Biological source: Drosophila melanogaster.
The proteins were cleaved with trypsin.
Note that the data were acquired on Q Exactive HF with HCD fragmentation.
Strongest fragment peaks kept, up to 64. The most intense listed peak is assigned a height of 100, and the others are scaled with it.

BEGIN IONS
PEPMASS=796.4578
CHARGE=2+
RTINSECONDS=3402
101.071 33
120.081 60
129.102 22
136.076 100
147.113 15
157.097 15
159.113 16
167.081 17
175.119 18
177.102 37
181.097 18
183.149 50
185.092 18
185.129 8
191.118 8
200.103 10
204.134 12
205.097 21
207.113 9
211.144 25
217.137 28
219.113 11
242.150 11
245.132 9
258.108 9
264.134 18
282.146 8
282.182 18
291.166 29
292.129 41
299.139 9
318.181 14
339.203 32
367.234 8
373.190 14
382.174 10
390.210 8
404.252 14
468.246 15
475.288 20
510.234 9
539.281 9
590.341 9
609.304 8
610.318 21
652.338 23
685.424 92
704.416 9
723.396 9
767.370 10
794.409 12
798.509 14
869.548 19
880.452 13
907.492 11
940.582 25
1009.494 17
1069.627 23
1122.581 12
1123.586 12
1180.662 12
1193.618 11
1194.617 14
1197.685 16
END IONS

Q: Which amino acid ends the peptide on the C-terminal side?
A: It is lysine (K).

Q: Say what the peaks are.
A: y1 = 147.11; y2 = 204.13; y3 = 291.17; y4 = 404.25; y5 = 475.29; y7 = 685.42; y8 = 798.51; y9 = 869.55; y10 = 940.58; y11 = 1069.63; y12 = 1197.69; y14(2+) = 704.42; b2 = 185.09; b3 = 282.15; b6 = 652.34; b8 = 794.41; b9 = 907.49; y1-18 = 129.10; y12-17 = 1180.66; y12-18(2+) = 590.34; b2-18 = 167.08; b3-18 = 264.13; a2 = 157.10; AIP internal = 282.18; PIQ internal = 339.20; PIQE internal = 468.25; PIQEA internal = 539.28; PIQEAA internal = 610.32; immonium Q = 101.07

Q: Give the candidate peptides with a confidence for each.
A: PSPIQEAAIPIALSGK, probability 0.99